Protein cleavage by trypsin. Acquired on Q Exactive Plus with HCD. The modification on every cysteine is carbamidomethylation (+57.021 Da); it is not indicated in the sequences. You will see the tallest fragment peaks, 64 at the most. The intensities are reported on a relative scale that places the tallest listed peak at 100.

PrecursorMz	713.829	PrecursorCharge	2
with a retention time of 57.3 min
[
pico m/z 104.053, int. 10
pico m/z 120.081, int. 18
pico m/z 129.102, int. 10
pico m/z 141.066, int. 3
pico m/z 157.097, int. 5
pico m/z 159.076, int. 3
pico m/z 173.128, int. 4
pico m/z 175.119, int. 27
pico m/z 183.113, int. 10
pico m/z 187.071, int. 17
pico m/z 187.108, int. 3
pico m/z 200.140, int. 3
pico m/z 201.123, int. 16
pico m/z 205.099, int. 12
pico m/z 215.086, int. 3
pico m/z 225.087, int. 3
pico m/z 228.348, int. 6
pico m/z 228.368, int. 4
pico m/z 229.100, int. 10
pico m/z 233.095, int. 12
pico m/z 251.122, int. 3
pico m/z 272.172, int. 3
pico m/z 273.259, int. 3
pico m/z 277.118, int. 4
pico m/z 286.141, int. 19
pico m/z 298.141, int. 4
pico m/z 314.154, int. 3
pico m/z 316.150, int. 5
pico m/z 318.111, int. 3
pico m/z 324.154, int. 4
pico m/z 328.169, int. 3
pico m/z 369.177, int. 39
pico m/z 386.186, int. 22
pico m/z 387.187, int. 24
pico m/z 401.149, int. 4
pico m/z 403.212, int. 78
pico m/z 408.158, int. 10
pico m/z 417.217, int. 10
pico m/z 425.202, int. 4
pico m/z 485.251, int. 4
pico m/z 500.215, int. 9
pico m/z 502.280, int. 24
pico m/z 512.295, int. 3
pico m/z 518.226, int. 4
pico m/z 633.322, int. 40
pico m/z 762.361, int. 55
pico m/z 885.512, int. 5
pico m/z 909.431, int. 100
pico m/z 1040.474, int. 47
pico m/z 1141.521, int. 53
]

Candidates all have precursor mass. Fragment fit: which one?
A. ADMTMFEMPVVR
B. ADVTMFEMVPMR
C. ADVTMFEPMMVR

It is B, ADVTMFEMVPMR.

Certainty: 99%
Fragment annotation: 909.431 (y7); 403.212 (y3); 762.361 (y6); 1141.521 (y9); 1040.474 (y8); 633.322 (y5); 369.177 (b4-H2O); 175.119 (y1); 502.280 (y4); 387.187 (b4); 386.186 (y3-NH3); 286.141 (b3); 120.081 (immonium F); 187.071 (b2); 201.123 (internal VT); 233.095 (internal TM); 205.099 (internal TM-CO); 229.100 (internal PM); 408.158 (internal MFE); 104.053 (immonium M); 183.113 (internal VT-H2O); 500.215 (b5-H2O); 316.150 (internal DVT); 277.118 (internal FE); 173.128 (internal VT-CO); 518.226 (b5); 485.251 (y4-NH3); 298.141 (internal DVT-H2O); 159.076 (a2); 328.169 (internal MVP); 215.086 (internal TM-H2O)